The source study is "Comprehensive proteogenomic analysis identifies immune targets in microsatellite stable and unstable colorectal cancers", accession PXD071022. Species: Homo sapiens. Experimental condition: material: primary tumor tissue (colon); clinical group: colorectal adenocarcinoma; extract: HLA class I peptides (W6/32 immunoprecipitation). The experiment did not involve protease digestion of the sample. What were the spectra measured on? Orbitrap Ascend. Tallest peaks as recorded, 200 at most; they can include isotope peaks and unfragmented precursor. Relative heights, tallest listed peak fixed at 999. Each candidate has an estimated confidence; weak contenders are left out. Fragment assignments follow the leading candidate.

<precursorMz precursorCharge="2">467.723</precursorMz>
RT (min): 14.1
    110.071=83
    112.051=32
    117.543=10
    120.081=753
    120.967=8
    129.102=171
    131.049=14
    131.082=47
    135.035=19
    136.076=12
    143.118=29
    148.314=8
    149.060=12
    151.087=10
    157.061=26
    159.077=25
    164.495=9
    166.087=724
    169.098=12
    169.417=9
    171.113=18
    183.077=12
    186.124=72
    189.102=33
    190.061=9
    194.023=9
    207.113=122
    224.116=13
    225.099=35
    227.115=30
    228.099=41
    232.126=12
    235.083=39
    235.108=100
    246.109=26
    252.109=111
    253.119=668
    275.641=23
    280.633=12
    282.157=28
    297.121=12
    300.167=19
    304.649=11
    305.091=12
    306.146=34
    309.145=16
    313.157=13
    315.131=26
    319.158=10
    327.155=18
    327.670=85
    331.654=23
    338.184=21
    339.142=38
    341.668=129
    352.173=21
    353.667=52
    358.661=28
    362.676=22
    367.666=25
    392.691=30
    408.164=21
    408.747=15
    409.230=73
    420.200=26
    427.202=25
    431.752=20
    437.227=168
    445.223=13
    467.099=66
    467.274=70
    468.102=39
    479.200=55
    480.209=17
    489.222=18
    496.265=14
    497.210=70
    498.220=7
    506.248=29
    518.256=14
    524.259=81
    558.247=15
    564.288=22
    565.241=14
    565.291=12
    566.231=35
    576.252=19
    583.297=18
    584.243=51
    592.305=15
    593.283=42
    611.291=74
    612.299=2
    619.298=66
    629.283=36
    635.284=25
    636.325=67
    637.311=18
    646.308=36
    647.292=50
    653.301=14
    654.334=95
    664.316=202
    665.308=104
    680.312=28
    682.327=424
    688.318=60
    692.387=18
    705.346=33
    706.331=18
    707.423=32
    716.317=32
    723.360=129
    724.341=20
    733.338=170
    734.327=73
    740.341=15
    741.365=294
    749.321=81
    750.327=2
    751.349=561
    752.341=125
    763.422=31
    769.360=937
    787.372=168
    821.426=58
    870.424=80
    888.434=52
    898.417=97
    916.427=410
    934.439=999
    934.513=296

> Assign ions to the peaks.
y1 +F (166.087); y2 +S (253.119); y5 +SSA (498.220); y6 +H (635.284); y7 +N (749.321); b2 +GK (186.124); b3 +N (300.167); b4 +H (437.227); b5 +S (524.259); b6 +S (611.291); b6²⁺ (306.146); b7 +A (682.327); b7²⁺ (341.668); b8 +S (769.360); y2-H2O (235.108); b2-NH3 (169.098); b3-H2O (282.157); b4-NH3 (420.200); b5-H2O (506.248); b6-H2O (593.283); b7-H2O (664.316); b7-NH3 (665.308); b8-H2O (751.349); a4 (409.230); a5 (496.265); a6 (583.297); a7 (654.334); a8 (741.365); precursor (934.439); int. SA-CO (131.082); int. SA (159.077); int. NH-CO (224.116); int. HS (225.099); int. SSA-H2O (228.099); int. SSA (246.109); int. NH (252.109); int. NHS (339.142); imm H (110.071); imm F (120.081); b6+i (612.299); y7+i (750.327)

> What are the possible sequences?
GKNHSSASF (confidence 99%)
Probably co-isolated: GLAKSIHHA, 2+, precursor 467.27. Ions: b2 (171.113); y2 (227.115); y5 (564.288); y6 (692.387); b7 (707.423); y7 (763.422)